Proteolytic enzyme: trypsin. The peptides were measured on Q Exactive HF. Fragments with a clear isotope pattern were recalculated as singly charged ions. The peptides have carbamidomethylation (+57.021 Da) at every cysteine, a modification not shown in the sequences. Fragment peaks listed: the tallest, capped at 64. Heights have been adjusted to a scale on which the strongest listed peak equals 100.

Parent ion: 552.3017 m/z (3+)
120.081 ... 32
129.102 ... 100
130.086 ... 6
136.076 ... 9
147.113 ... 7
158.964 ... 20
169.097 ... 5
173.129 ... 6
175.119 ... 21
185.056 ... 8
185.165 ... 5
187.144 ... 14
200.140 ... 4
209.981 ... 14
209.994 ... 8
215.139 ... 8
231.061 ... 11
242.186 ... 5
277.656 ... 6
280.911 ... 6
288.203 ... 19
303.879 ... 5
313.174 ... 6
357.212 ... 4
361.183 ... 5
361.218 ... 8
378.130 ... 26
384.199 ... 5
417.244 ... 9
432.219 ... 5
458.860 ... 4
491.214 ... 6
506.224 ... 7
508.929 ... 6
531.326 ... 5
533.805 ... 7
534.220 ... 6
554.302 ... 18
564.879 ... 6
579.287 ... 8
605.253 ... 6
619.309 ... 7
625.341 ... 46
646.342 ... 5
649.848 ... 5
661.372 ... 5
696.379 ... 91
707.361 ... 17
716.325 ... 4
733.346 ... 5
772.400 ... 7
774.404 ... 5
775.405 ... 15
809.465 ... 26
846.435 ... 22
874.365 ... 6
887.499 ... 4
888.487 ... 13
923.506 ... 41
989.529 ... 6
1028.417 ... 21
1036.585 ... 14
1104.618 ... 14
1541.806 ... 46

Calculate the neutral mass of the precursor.
1653.883 Da, which is the difference m/z − 1.00728 multiplied by 3.

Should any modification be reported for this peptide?
No.

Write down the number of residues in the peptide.
14 amino acid residues.

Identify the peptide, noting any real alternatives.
{"IKDDFINIAAHELR": "99%"}

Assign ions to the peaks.
175.119 (y1), 288.203 (y2), 417.244 (y3), 554.302 (y4), 277.656 (y4++), 625.341 (y5), 313.174 (y5++), 696.379 (y6), 809.465 (y7), 923.506 (y8), 1036.585 (y9), 649.848 (y11++), 707.361 (y12++), 1541.806 (y13), 242.186 (b2), 357.212 (b3), 619.309 (b5), 846.435 (b7), 231.061 (int(DD)), 378.130 (int(DDF)), 491.214 (int(DDFI)), 506.224 (int(KDDF)), 120.081 (imm F)

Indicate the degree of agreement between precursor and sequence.
The theoretical value, m/z 552.3019, yields a relative error of -0.4 ppm.

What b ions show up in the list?
b2, b3, b5 and b7.

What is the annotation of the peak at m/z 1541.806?
The ion y13 accounts for m/z 1541.806: the last 13 residues (KDDFINIAAHELR), charge 1+.